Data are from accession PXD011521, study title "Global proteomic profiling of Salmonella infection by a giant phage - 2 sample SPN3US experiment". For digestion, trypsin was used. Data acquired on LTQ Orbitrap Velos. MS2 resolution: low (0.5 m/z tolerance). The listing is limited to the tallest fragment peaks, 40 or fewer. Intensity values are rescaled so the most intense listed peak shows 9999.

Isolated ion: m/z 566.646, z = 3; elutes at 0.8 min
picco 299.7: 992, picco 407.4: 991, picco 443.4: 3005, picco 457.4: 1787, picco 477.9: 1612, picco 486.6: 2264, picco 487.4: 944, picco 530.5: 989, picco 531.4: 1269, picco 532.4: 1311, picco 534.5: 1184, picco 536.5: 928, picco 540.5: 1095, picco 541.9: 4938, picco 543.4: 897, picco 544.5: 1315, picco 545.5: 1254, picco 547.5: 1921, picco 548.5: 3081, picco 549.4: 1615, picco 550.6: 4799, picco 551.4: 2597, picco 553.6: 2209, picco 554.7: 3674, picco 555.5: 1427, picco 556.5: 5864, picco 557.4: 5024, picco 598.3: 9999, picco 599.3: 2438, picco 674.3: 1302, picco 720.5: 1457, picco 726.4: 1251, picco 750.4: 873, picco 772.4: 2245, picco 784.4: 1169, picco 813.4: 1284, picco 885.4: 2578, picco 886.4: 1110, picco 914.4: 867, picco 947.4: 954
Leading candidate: (+26.02)-GGAPAHAALLSQPPGSLK
Probability: 30%
Lower-ranked matches: something else - 70%
Observed mass: 1696.916 Da
Explained peaks:
598.3  y6
299.7  y6 2+
726.4  y7
813.4  y8
407.4  y8 2+
772.4  b9
885.4  b10
443.4  b10 2+
486.6  b11 2+
550.6  b12 2+
477.9  b11-H2O 2+
541.9  b12-H2O 2+
886.4  b10 13C